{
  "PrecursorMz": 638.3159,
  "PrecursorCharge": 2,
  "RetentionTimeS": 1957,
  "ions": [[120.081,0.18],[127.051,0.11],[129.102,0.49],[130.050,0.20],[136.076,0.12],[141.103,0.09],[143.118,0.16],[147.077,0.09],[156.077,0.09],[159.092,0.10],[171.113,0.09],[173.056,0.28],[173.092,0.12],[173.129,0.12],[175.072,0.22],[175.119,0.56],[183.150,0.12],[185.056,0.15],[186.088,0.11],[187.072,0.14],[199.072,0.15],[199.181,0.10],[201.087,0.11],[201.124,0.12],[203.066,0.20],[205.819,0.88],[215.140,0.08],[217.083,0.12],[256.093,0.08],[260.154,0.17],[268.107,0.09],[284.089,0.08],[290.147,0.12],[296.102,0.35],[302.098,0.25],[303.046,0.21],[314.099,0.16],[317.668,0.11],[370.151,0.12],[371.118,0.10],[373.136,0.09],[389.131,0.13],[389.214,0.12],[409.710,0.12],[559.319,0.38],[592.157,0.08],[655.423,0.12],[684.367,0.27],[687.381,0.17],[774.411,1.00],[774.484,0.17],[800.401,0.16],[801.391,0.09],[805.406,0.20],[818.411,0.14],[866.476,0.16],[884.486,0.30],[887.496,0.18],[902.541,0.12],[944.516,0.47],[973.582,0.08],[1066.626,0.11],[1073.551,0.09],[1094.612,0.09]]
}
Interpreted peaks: [(175.119, "y1 +R"), (290.147, "y2 +D"), (389.214, "y3 +V"), (559.319, "y5 +GL"), (687.381, "y6 +Q"), (774.411, "y7 +S"), (887.496, "y8 +L"), (944.516, "y9 +G"), (1073.551, "y10 +E"), (203.066, "b2 +DS"), (389.131, "b4 +EG"), (185.056, "b2-H2O"), (314.099, "b3-H2O"), (371.118, "b4-H2O"), (175.072, "a2")]
Suggested sequence: DSEGLSQGLVDR, confident, 99%
Elemental formula: C51H86N16O22; Theoretical neutral mass: 1274.6103 Da; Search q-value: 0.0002; Neutral mass: 1274.617 Da; Specificity: one end was not made by the enzyme

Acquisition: Organism(s): Homo sapiens. The sample: material: organoid conditioned medium; treatment: forskolin; dose: 10 µM; time: 24 h secretion after 5 days differentiation; extract: 10 kDa filtrate, endogenous peptides. The enzyme used for digestion was trypsin. These are HCD spectra acquired on Q Exactive HF.